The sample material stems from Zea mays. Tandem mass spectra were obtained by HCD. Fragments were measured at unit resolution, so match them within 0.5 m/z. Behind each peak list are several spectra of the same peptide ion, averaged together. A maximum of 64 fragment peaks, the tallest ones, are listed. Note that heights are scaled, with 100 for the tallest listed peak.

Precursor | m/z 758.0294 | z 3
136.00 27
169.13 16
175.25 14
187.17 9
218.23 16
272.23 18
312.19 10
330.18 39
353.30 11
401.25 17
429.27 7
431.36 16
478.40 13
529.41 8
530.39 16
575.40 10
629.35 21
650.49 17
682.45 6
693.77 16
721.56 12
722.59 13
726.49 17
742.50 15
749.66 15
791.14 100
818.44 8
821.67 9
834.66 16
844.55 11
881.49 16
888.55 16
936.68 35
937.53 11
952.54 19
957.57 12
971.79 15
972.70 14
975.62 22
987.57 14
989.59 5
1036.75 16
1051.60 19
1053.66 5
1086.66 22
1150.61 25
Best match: AEEAFGSPPHVVVAC(cam)AGIM(ox)DAK (0.99)
Formula: C98H154N26O32S2 | Cleavages seen: 13 of 21
Peak assignments: 791.14 = y15++; 330.18 = b3+; 936.68 = y18++; 1150.61 = y11+; 1051.60 = y10+; 952.54 = y9+; 650.49 = y6+; 401.25 = b4+; 881.49 = y8+; 834.66 = y16++; 218.23 = y2+; 530.39 = b5-H2O+; 1036.75 = y20++; 742.50 = y14++; 721.56 = y7+; 575.40 = y5-H2O+; 312.19 = b3-H2O+